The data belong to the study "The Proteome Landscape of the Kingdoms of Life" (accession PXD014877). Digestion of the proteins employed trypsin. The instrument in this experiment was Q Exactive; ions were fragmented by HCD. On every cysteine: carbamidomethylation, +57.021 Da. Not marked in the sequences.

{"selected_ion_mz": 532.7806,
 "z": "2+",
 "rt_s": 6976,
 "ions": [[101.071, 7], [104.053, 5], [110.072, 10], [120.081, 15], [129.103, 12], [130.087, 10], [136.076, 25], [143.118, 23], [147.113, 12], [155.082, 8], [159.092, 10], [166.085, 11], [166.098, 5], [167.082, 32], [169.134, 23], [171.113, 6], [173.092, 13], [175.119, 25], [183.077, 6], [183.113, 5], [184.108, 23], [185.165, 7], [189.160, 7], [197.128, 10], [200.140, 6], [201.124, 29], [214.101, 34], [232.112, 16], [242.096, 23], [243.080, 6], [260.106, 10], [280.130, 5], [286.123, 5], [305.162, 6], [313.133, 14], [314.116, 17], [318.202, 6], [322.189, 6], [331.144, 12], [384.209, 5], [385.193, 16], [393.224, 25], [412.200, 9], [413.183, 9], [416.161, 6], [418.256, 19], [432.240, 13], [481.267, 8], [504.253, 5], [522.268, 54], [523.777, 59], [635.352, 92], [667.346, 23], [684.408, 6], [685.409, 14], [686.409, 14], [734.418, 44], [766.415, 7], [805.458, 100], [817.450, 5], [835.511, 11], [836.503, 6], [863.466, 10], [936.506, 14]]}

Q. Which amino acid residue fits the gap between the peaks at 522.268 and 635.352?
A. The gap amounts to 113.084; the matching residue is leucine or isoleucine (L/I) at residue mass 113.084.

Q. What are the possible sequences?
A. QMAVIEAFR (99%)

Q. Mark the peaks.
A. 101.071 a1 | 104.053 imm M | 120.081 imm F | 143.118 AV-CO internal | 171.113 AV internal | 175.119 y1 | 232.112 a2 | 242.096 b2-H2O | 243.080 b2-NH3 | 260.106 b2 | 305.162 y2-NH3 | 313.133 b3-H2O | 314.116 b3-NH3 | 322.189 y2 | 331.144 b3 | 393.224 y3 | 412.200 b4-H2O | 413.183 b4-NH3 | 504.253 y4-H2O | 522.268 y4 | 523.777 p-H2O(2+) | 635.352 y5 | 734.418 y6 | 805.458 y7 | 936.506 y8

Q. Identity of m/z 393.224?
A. The peak at m/z 393.224 is assigned to y3, which represents the last 3 residues (AFR), charge 1+.

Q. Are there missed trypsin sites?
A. No site was missed.

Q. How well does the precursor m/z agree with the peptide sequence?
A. The error is -1.7 ppm, given a calculated m/z of 532.7815.